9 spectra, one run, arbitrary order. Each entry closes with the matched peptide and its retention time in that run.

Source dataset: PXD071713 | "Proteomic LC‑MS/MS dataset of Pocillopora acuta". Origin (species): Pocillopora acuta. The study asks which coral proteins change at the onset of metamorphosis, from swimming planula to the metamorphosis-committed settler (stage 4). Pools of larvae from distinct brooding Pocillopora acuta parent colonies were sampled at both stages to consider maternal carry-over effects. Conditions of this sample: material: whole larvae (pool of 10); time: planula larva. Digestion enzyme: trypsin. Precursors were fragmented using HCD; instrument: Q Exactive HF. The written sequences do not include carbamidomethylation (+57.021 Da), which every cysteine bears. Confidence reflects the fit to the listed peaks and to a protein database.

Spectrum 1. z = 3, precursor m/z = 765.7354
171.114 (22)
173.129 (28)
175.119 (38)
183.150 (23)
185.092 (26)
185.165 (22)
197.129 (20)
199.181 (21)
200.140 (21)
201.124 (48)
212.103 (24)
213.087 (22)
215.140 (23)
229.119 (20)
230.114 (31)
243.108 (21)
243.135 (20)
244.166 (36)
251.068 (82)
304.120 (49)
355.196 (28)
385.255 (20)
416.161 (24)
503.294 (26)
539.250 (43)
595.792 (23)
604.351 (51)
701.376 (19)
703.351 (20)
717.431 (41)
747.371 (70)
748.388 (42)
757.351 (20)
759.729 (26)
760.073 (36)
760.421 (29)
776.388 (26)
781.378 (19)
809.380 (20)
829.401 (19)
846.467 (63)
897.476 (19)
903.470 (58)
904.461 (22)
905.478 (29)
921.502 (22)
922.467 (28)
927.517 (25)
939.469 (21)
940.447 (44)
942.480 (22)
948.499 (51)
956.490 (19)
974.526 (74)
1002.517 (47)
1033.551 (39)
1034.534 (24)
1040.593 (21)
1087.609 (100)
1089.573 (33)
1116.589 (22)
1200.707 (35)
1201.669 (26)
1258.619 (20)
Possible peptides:
* QTGLSDELNHLLQELTTLNR (99%)
Fragment ions: y1 (175.119); b2-H2O (212.103); b2-NH3 (213.087); b2 (230.114); y4 (503.294); b10-H2O++ (539.250); b11-H2O++ (595.792); y5 (604.351); y6 (717.431); parent-H2O+++ (759.729); parent-NH3+++ (760.073); b14-NH3++ (781.378); y7 (846.467); b9-H2O (940.447); y16++ (948.499); y8 (974.526); y18++ (1033.551); y9 (1087.609); y10 (1200.707)
RT (min): 57.2

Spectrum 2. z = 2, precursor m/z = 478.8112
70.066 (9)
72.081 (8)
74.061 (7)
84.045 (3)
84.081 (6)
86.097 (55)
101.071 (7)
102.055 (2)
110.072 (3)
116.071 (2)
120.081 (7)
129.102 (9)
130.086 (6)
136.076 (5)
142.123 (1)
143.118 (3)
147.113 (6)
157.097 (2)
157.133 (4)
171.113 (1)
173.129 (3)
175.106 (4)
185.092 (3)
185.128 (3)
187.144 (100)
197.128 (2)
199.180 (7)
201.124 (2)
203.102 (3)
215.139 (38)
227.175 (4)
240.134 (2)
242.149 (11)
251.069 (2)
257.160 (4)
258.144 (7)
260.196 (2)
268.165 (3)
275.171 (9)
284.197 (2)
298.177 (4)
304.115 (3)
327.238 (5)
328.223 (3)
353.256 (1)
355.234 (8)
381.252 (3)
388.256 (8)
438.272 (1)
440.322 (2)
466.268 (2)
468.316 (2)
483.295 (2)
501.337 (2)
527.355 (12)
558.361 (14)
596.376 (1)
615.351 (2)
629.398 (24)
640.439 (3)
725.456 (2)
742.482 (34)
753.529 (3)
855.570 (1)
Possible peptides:
* TLLAGLLQK (99%)
Fragment ions: a1 (74.061); imm Q-NH3 (84.045); imm K-NH3 (84.081); imm L/I (86.097); imm Q (101.071); y1-H2O (129.102); y1-NH3 (130.086); int GL-CO (143.118); y1 (147.113); int LA-CO (157.133); int GL (171.113); int LA (185.128); a2 (187.144); b2-H2O (197.128); int LL-CO (199.180); b2 (215.139); int LL (227.175); int LQ (242.149); y2-H2O (257.160); y2-NH3 (258.144); y2 (275.171); int GLL (284.197); b3 (328.223); int LLQ (355.234); b4-H2O (381.252); y3 (388.256); b5-H2O (438.272); y4 (501.337); y5 (558.361); y6 (629.398); y7-NH3 (725.456); y7 (742.482); y8 (855.570)
RT (min): 36.9

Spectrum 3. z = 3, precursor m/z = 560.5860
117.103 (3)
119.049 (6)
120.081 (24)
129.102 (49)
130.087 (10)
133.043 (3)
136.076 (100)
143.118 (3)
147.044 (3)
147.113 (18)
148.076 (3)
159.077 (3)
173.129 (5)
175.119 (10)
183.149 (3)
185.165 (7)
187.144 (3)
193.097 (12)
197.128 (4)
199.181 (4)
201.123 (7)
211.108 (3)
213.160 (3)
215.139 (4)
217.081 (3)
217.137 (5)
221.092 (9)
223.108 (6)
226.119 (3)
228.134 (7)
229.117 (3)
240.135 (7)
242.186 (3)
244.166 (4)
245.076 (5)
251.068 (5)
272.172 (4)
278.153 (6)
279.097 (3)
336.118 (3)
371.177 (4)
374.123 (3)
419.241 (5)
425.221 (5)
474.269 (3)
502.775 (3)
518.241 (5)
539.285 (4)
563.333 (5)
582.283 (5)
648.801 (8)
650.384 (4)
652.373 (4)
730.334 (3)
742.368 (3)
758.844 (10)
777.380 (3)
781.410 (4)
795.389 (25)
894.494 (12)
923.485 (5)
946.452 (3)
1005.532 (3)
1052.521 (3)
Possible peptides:
* YGYDEEKPCIFMK (99%)
Fragment ions: imm F (120.081); y1-H2O (129.102); y1-NH3 (130.087); imm C(cam) (133.043); imm Y (136.076); y1 (147.113); a2 (193.097); int DE-CO (217.081); b2 (221.092); int DE (245.076); y2 (278.153); int YD (279.097); int GYD (336.118); int PCI (371.177); y3 (425.221); int PCIF (518.241); y9-H2O++ (582.283); y10++ (648.801); y11++ (730.334); y12++ (758.844); y6 (795.389); y7 (923.485); y8 (1052.521)
RT (min): 28.1

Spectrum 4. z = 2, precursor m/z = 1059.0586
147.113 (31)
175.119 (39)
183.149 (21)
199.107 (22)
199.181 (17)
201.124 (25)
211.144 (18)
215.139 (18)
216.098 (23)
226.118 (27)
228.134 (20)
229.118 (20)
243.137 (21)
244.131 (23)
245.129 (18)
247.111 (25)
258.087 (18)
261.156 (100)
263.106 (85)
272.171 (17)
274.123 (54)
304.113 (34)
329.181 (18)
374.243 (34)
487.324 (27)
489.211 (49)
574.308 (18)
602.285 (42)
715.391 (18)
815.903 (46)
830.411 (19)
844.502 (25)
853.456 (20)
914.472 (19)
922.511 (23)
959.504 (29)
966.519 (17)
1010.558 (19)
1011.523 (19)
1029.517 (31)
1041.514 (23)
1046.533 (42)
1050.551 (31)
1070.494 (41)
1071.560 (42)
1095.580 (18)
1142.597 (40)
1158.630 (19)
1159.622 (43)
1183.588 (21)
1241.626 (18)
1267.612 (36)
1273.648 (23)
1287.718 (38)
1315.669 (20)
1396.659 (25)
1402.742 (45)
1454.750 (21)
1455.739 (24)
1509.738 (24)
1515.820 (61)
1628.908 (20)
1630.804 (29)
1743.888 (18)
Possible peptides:
* LCSQILDKLSDLEDLINK (99%)
Fragment ions: y1 (147.113); int LS (201.124); int SQ (216.098); int IN (228.134); int LD (229.118); y2-NH3 (244.131); y2 (261.156); b2 (274.123); int SQI (329.181); y3 (374.243); y4 (487.324); b4 (489.211); b6 (715.391); b14++ (815.903); b7 (830.411); y16++ (922.511); y8 (959.504); y9-NH3 (1029.517); y9 (1046.533); parent-NH3++ (1050.551); y10-NH3 (1142.597); b10 (1158.630); y10 (1159.622); b11 (1273.648); y11 (1287.718); y12 (1402.742); y13 (1515.820); y14 (1628.908); b14 (1630.804); b15 (1743.888)
RT (min): 48.0

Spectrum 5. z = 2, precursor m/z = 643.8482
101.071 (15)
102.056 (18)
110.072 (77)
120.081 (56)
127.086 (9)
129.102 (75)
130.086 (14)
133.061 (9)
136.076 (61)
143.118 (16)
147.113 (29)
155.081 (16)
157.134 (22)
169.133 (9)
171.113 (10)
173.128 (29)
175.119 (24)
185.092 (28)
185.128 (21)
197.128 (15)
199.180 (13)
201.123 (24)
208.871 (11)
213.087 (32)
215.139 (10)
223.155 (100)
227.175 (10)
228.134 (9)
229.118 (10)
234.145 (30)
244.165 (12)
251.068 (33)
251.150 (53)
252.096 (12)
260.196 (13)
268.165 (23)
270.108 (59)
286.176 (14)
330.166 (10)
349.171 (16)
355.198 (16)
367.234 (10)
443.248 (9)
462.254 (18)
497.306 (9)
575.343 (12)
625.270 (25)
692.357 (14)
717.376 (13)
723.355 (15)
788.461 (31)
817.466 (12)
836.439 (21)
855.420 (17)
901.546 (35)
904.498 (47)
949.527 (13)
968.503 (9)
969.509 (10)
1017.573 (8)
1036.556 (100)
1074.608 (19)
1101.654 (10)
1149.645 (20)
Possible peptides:
* DPGLSELLLDSK (99%)
Fragment ions: imm E (102.056); y1-H2O (129.102); y1-NH3 (130.086); y1 (147.113); a2 (185.092); b2 (213.087); y2 (234.145); b3-H2O (252.096); int PGL (268.165); b3 (270.108); int LSE (330.166); y3 (349.171); int PGLS (355.198); int LSEL (443.248); y4 (462.254); y5 (575.343); y7 (817.466); y8 (904.498); y9 (1017.573); y10 (1074.608)
RT (min): 39.4

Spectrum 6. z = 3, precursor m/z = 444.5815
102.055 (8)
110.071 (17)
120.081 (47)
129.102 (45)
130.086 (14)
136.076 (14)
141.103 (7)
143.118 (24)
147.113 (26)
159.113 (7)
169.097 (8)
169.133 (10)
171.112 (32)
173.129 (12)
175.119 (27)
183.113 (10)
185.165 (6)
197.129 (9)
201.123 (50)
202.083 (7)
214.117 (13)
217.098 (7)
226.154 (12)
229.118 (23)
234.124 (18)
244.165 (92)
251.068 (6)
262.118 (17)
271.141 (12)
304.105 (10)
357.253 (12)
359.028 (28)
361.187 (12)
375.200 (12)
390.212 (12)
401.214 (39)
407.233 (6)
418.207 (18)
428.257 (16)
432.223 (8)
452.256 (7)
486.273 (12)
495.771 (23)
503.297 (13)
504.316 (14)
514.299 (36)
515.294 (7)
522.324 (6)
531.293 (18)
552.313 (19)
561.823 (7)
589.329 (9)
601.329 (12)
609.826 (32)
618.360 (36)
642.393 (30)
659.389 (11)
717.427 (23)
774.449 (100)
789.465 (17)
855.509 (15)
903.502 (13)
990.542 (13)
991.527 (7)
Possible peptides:
* IDLSNFKLPER (99%)
Fragment ions: imm E (102.055); imm F (120.081); y1 (175.119); a2 (201.123); b2 (229.118); int NFK (390.212); y3 (401.214); y7++ (452.256); y8++ (495.771); int NFKL (503.297); y4 (514.299); y9++ (552.313); y10++ (609.826); y5 (642.393); y6 (789.465); y7 (903.502); y8 (990.542)
RT (min): 33.6

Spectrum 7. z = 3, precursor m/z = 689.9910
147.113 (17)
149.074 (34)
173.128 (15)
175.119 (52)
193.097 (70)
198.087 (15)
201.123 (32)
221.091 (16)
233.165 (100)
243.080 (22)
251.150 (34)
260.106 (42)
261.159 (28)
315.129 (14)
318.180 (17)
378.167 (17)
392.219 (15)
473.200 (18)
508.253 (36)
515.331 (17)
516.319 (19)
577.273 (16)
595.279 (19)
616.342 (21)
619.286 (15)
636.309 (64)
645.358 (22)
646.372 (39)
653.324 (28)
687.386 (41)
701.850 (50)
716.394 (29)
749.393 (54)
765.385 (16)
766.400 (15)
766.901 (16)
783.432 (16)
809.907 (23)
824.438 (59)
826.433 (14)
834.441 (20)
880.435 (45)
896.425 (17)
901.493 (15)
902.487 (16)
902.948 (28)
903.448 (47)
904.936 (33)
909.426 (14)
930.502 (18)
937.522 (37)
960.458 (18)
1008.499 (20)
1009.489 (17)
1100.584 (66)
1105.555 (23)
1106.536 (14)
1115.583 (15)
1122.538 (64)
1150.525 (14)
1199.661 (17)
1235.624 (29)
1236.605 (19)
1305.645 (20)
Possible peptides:
* MQTNDDKINQMIQFADR (99%)
Fragment ions: y1 (175.119); b2-NH3 (243.080); b2 (260.106); int NDDK (473.200); y4 (508.253); y5-NH3 (619.286); y5 (636.309); y6 (749.393); y7 (880.435); y15-NH3++ (896.425); y15++ (904.936); y16-NH3++ (960.458); y8 (1008.499); y9 (1122.538); y10 (1235.624)
RT (min): 32.5

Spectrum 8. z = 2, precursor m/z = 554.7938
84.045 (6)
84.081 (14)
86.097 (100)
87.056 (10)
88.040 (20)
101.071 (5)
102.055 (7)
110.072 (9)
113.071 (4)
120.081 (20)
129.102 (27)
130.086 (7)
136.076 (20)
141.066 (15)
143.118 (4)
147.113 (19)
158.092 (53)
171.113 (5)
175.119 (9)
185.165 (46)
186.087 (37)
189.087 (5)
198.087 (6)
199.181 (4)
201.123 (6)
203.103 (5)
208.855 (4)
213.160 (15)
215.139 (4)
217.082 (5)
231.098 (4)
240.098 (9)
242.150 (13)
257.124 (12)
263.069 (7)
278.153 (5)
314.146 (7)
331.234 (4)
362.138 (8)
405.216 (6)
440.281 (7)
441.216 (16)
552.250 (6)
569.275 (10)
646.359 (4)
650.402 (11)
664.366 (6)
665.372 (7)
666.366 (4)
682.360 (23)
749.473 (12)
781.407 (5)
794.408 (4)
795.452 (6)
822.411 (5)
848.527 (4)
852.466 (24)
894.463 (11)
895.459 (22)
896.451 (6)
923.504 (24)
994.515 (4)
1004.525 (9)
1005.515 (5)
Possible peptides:
* NAAGIIQYMK (99%)
Fragment ions: imm Q-NH3 (84.045); imm K-NH3 (84.081); imm L/I (86.097); a1 (87.056); imm Q (101.071); y1-H2O (129.102); y1-NH3 (130.086); imm Y (136.076); int GI-CO (143.118); y1 (147.113); a2 (158.092); int GI (171.113); b2 (186.087); b3-NH3 (240.098); int IQ (242.150); b3 (257.124); y2 (278.153); b4 (314.146); int IQY (405.216); y3 (441.216); y4-NH3 (552.250); y4 (569.275); y5 (682.360); y7 (852.466); y8 (923.504)
RT (min): 30.4

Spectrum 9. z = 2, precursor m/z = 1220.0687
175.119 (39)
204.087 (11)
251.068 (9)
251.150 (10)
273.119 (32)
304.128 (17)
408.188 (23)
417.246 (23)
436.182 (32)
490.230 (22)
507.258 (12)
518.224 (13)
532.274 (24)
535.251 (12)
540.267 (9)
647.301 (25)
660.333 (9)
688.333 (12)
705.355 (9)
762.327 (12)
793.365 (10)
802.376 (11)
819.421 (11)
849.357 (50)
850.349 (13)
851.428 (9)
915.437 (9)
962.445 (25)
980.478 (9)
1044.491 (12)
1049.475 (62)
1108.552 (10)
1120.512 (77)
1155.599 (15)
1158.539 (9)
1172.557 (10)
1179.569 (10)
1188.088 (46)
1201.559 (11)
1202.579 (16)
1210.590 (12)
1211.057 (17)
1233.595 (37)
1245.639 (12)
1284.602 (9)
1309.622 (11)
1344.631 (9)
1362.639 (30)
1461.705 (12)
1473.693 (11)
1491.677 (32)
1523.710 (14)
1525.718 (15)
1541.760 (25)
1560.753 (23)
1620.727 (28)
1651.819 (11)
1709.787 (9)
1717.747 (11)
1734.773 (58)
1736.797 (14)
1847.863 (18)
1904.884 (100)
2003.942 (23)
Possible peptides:
* TGNYVGLNEEEIASLSDDDLER (90%)
Fragment ions: y1 (175.119); b3 (273.119); a4 (408.188); y3 (417.246); b4 (436.182); a5 (507.258); b5-NH3 (518.224); y4 (532.274); b5 (535.251); y5 (647.301); b7-NH3 (688.333); b7 (705.355); y6 (762.327); b8-NH3 (802.376); y7 (849.357); y8 (962.445); y9 (1049.475); y10 (1120.512); parent-H2O++ (1211.057); y11 (1233.595); y12-H2O (1344.631); y12 (1362.639); y13 (1491.677); y14 (1620.727); y15-NH3 (1717.747); y15 (1734.773); y16 (1847.863); y17 (1904.884); y18 (2003.942)
RT (min): 37.7